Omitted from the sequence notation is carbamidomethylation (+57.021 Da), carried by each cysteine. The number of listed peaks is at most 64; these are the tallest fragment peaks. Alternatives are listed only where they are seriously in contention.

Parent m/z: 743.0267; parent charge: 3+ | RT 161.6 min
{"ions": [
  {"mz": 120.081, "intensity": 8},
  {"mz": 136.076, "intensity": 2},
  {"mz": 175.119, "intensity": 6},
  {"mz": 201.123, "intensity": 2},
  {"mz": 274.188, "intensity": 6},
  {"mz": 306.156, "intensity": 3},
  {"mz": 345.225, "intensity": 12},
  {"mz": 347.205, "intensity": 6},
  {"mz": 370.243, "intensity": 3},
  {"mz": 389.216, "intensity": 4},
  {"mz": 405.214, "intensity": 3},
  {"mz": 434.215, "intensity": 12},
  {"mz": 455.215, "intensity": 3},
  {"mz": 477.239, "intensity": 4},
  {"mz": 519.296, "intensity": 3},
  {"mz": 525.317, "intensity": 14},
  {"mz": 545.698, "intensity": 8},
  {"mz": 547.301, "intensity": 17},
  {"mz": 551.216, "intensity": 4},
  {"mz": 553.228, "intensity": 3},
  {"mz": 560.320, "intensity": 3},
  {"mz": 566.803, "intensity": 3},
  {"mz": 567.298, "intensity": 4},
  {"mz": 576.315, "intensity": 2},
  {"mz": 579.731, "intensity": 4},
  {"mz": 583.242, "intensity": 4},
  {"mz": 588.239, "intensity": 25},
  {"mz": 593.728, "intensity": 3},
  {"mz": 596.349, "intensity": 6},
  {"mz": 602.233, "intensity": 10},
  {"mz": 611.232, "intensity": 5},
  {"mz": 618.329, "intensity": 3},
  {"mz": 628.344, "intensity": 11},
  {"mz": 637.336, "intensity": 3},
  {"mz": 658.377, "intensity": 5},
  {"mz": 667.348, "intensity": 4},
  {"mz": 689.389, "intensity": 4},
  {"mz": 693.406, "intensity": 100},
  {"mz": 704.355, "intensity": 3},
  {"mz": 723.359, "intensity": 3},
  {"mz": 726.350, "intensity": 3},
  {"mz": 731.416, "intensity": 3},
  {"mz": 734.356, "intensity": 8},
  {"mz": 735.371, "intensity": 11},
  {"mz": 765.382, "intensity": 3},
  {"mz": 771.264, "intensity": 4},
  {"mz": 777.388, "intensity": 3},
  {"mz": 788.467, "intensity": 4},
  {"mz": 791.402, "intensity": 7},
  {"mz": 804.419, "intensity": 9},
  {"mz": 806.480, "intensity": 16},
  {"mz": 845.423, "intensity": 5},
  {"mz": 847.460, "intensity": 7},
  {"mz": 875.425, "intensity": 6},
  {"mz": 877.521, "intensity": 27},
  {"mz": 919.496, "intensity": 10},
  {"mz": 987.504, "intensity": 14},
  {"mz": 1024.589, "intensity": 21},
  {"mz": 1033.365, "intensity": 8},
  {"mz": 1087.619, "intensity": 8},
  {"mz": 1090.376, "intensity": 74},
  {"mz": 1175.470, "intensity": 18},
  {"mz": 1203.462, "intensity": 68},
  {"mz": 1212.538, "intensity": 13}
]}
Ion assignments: 525.317 y4+, 596.349 y5+ +A, 693.406 y6+ +P, 347.205 y6++, 806.480 y7+ +L, 877.521 y8+ +A, 1024.589 y9+ +F, 611.232 b5+, 771.264 b6+ +C, 1033.365 b8+ +FD, 1090.376 b9+ +G, 545.698 b9++, 1203.462 b10+ +L, 602.233 b10++, 370.243 y3-H2O+, 593.728 b10-NH3++, 583.242 a5+, 1175.470 a10+, 306.156 int PAH, 389.216 int GLFA, 434.215 int PAHQ, 547.301 int PAHQL, 120.081 immonium F
First choice: ACNQHCFDGLFALPAHQLK
Confidence in the match: almost certain
Modified residues: only the fixed ones | Error: +5.4 ppm | Cleavages seen: 10 of 18 | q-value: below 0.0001 | From protein: Exportin, putative (BN1205_002330, B9QCZ2) | Residues: 906-924 | Organism: Toxoplasma gondii | Order taken from the database: A1-H5, F7-D8, H16-K19

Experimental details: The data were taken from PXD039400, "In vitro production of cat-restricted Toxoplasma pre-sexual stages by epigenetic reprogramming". Organisms in this study: Homo sapiens and Toxoplasma gondii RH. The sample: strain: RH AP2XII-1 mAID / AP2XI-2 mAID; material: infected human foreskin fibroblast cells; genotype: AP2XII-1 and AP2XI-2 conditional double knockdown (auxin-inducible degron); treatment: indole-3-acetic acid (AP2 depletion); time: 48 h; medium: DMEM with 10% fetal bovine serum. Protease for the digest: trypsin. Data acquired on Q Exactive HF.